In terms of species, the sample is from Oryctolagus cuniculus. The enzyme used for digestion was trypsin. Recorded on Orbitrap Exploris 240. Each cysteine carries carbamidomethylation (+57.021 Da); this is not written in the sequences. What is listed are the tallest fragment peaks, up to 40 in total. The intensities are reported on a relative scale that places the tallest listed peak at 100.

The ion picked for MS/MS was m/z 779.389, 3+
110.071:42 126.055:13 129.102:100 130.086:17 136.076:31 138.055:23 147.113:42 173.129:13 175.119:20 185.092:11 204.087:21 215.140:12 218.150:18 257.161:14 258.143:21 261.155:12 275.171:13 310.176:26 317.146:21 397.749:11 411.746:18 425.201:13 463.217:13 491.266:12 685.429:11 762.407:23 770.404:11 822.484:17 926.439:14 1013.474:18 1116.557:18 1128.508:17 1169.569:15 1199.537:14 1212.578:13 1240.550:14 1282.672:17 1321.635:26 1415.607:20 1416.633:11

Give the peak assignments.
y1 = 147.11, y2 = 218.15, y4 = 491.27, y8 = 926.44, y9 = 1013.47, y10 = 1128.51, y11 = 1199.54, y13 = 1415.61, b6 = 685.43, b7 = 822.48, b7++ = 411.75, y1-H2O = 129.10, y1-NH3 = 130.09, H immonium = 110.07, Y immonium = 136.08

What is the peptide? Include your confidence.
KTLQITHVSEADSGSYQCIAK
P(correct): 99%

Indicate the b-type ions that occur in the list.
b6 and b7.

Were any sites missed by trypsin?
Number missed: 1, directly after K1.

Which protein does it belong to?
Neuronal cell adhesion molecule (NRCAM, A0A5F9DCZ1), residues 323 to 343.